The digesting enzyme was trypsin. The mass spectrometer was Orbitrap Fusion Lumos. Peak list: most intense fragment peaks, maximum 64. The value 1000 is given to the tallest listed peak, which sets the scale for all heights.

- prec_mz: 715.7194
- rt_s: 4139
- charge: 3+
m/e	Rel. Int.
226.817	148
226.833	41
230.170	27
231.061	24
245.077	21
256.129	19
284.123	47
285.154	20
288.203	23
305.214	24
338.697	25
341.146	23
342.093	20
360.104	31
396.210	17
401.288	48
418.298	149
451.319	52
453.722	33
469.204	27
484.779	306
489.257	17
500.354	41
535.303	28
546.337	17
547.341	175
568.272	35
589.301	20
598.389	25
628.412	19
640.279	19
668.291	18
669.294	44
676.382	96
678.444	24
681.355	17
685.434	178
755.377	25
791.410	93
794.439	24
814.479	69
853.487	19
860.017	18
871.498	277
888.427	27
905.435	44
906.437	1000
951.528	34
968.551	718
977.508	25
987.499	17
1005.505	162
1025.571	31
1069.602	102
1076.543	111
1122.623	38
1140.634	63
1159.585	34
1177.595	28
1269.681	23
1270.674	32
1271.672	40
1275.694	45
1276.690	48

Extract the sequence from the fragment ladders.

In neutral form, the 3+ precursor at m/z 715.7194 has a mass of 2144.136 Da.

y ladder (C-terminus first), start = water + proton (19.018):
y2 288.203: +269.185 = a gap that fits L/I + R (order open)
y3 401.288: +113.085 = L/I
y4 500.354: +99.066 = V
y5 628.412: +128.058 = Q
y6 685.434: +57.022 = G
y7 814.479: +129.045 = E
y8 871.498: +57.019 = G
y9 968.551: +97.053 = P
y10 1069.602: +101.051 = T
y11 1140.634: +71.032 = A
Delta mass, final y ion to intact peptide (MH+): 1004.51 = an open gap

b ladder as read from the N-terminus, with a proton (1.007) as the base:
b1 418.298: +417.291 = L/I with the terminal +304.21
b2 547.341: +129.043 = E
b3 676.382: +129.041 = E
b4 791.410: +115.028 = D
b5 906.437: +115.027 = D
b6 1005.505: +99.068 = V
b7 1076.543: +71.038 = A
b8 1177.595: +101.052 = T

From these steps alone: (+304.21)-LEEDDVATPGEGQVL(269.185 Da). L = Leu or Ile.

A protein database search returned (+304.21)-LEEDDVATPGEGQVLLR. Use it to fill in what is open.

269.185: LR, 269.185 by calculation
The whole peptide comes to 2144.129 Da, against 2144.136 measured.

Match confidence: almost certain
Explained peaks: 231.061 internal DD, 245.077 internal ED, 256.129 internal TPG, 284.123 internal PGE, 285.154 internal GQV, 288.203 y2, 305.214 cleaved tag, 341.146 internal PGEG, 342.093 internal EDD-H2O, 360.104 internal EDD, 401.288 y3, 418.298 b1, 469.204 internal PGEGQ, 484.779 y9++, 500.354 y4, 535.303 y10++, 547.341 b2, 568.272 internal PGEGQV, 628.412 y5, 676.382 b3, 685.434 y6, 791.410 b4, 814.479 y7, 853.487 y8-H2O, 871.498 y8, 888.427 b5-H2O, 906.437 b5, 951.528 y9-NH3, 968.551 y9, 977.508 a6, 987.499 b6-H2O, 1005.505 b6, 1069.602 y10, 1076.543 b7, 1122.623 y11-H2O, 1140.634 y11, 1159.585 b8-H2O, 1177.595 b8